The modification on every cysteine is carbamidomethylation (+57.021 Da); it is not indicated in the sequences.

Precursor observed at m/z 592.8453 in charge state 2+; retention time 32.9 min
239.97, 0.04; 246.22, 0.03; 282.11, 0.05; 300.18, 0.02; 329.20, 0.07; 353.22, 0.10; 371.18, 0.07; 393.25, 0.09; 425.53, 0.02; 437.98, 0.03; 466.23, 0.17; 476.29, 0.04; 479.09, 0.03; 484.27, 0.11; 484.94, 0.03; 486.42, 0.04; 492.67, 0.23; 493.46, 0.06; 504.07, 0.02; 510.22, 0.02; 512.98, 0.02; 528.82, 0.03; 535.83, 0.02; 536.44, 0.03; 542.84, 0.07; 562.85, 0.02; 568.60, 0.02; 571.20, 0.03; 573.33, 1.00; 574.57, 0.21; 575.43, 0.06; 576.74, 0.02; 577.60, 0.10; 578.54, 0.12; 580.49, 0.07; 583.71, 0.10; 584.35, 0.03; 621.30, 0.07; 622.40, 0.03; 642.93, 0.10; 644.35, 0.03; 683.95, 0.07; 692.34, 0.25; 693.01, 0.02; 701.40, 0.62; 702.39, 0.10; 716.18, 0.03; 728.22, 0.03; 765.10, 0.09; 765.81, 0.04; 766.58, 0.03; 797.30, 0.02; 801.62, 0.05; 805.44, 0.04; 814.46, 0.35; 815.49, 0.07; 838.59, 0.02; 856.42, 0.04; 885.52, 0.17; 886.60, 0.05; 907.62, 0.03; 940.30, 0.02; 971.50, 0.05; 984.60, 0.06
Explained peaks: 329.20 y3+ | 476.29 y4+ | 573.33 y5+ | 701.40 y6+ | 814.46 y7+ | 885.52 y8+ | 984.60 y9+ | 492.67 y9++ | 300.18 b3+ | 371.18 b4+ | 484.27 b5+ | 856.42 b8+ | 282.11 b3-H2O+ | 353.22 b4-H2O+ | 466.23 b5-H2O+ | 692.34 b7-NH3+ | 838.59 b8-H2O+ | 583.71 precursor-H2O++ | 702.39 y6+ isotope | 815.49 y7+ isotope | 886.60 y8+ isotope
Assignment: LSVALQPFGPR
Confidence: 0.99
PTMs: none | Elemental formula: C55H89N15O14 | Precursor mass error: +4.0 ppm | Share of listed intensity explained: 65% | Cleavages seen: 7 of 10 | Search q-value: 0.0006 | From protein: Monooxygenase, putative (Tb07.10C21.130, Q582J7) | Measured neutral mass: 1183.676 Da | Order not fixed by the main ion series: L1-S2, G9-R11

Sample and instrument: Source organism: Trypanosoma brucei. The study examines whether the Trypanosoma brucei zinc-finger protein UMSBP2 acts as a chromatin remodeler. Proteins binding UMSBP2 were captured from cell lysate on an affinity column carrying UMSBP2, eluted with high salt, separated by SDS-PAGE, and gel bands were identified by LC-MS/MS. Sample details: material: cell lysate; treatment: affinity pull-down with TbUMSBP2 bait; extract: high-salt eluate, SDS-PAGE gel band, tryptic digest. Proteins were proteolysed with trypsin. Spectra were acquired by CID fragmentation; the instrument was LTQ Orbitrap. Fragment tolerance: 0.5 m/z.